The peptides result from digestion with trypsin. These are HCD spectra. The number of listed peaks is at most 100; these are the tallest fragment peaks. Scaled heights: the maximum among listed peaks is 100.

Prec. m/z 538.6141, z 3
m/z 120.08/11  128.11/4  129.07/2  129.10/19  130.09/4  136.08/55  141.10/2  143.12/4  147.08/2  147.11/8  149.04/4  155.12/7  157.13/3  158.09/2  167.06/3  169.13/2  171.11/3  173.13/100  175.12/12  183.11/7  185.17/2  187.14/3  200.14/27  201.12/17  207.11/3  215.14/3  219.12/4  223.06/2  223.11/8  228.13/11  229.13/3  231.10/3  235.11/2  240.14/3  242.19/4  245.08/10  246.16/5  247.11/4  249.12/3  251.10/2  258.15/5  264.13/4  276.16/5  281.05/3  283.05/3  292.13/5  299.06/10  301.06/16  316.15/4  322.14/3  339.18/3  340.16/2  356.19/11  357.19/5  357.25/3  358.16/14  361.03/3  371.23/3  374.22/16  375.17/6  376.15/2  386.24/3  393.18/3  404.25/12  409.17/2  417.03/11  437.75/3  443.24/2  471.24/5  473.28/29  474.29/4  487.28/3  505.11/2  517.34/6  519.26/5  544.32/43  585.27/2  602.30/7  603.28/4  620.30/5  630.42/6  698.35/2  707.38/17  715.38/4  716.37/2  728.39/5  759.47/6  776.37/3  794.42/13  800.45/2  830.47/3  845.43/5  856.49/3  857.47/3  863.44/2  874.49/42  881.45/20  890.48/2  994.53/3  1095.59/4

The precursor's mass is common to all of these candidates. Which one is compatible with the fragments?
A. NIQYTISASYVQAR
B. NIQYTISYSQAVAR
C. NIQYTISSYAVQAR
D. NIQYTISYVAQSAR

NIQYTISSYAVQAR, candidate C.

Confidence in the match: 99%
Annotation: imm Y (136.08), y1-NH3 (158.09), y1 (175.12), a2 (200.14), b2 (228.13), y2-NH3 (229.13), y2 (246.16), internal SYA (322.14), b3 (356.19), y3-NH3 (357.19), y3 (374.22), internal QYT-H2O (375.17), internal QYT (393.18), internal SSYA (409.17), y4 (473.28), b4 (519.26), y5 (544.32), b5-H2O (602.30), b5-NH3 (603.28), b5 (620.30), y6 (707.38), b6-H2O (715.38), b6-NH3 (716.37), y7 (794.42), y8-H2O (863.44), y8 (881.45), y9 (994.53), y10 (1095.59)